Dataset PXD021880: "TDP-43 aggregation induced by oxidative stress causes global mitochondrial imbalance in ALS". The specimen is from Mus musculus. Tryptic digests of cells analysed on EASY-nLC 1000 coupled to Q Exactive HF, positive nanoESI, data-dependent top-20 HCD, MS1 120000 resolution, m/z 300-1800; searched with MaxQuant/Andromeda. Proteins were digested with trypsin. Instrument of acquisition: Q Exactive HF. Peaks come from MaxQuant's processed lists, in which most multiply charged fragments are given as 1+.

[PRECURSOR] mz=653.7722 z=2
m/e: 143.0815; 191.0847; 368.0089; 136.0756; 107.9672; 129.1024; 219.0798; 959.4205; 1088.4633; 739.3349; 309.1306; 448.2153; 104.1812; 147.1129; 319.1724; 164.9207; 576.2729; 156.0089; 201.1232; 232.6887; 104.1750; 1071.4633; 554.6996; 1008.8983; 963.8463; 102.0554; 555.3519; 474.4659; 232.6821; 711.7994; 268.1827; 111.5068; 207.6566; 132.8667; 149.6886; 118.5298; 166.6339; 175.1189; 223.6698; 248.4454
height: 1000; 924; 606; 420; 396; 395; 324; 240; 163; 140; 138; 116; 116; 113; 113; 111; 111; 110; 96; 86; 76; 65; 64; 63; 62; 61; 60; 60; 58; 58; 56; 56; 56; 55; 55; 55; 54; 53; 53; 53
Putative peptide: SMEGYYQESGR
Chance of being right: 99%
Could also be: n/a
Theoretical neutral mass: 1305.5296 Da
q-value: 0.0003
Source protein: RecQ-like DNA helicase BLM (Blm, O88700)
Organism: Mus musculus
Order not fixed by the main ion series: S1-M2, G4-Y5, S9-G10
Annotated peaks: 102.0554 [imm. E] | 136.0756 [imm. Y] | 175.1189 [y1] | 191.0847 [a2] | 219.0798 [b2] | 319.1724 [y3] | 448.2153 [y4] | 576.2729 [y5] | 739.3349 [y6] | 959.4205 [y8] | 1088.4633 [y9]